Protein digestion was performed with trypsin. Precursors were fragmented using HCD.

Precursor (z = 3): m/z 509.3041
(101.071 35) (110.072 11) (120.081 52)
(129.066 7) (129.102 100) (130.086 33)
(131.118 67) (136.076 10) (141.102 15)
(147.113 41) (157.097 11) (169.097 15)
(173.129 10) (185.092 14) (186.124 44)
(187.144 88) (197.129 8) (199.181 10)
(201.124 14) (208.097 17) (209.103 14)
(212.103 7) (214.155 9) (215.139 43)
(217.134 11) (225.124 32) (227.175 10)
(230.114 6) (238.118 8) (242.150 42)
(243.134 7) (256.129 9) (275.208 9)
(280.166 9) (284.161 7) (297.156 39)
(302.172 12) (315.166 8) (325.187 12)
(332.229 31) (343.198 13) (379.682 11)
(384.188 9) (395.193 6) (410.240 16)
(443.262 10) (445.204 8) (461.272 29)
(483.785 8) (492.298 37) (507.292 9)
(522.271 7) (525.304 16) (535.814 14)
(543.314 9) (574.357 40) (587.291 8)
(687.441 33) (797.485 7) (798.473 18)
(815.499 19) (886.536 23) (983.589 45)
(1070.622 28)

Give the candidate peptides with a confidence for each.
LQTLSPAQLLEGKK, 0.99

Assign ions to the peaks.
- 101.071: imm. Q
- 129.102: y1-H2O
- 130.086: y1-NH3
- 141.102: int. PA-CO
- 147.113: y1
- 157.097: int. SP-CO
- 169.097: int. PA
- 173.129: int. LS-CO
- 185.092: int. SP
- 186.124: int. GK
- 187.144: int. TL-CO
- 197.129: int. TL-H2O
- 199.181: int. LL-CO
- 201.124: int. LS
- 212.103: int. QT-H2O
- 214.155: a2
- 215.139: int. TL
- 225.124: b2-NH3
- 227.175: int. LL
- 230.114: int. QT
- 238.118: int. SPA-H2O
- 242.150: b2
- 243.134: int. LE
- 256.129: int. SPA
- 275.208: y2
- 284.161: int. TLS-H2O
- 297.156: int. PAQ
- 302.172: int. TLS
- 315.166: int. EGK
- 325.187: b3-H2O
- 332.229: y3
- 343.198: b3
- 384.188: int. SPAQ
- 410.240: int. PAQL
- 443.262: y4-H2O
- 461.272: y4
- 483.785: y9-NH3++
- 492.298: y9++
- 525.304: b5-H2O
- 535.814: y10++
- 543.314: b5
- 574.357: y5
- 687.441: y6
- 797.485: y7-H2O
- 798.473: y7-NH3
- 815.499: y7
- 886.536: y8
- 983.589: y9
- 1070.622: y10

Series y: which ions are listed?
y1, y2, y3, y4, y5, y6, y7, y8, y9 and y10.

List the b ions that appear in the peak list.
b2, b3 and b5.

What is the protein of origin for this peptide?
V-set and immunoglobulin domain-containing protein 10 (Vsig10, D3YX43), residues 292 to 305.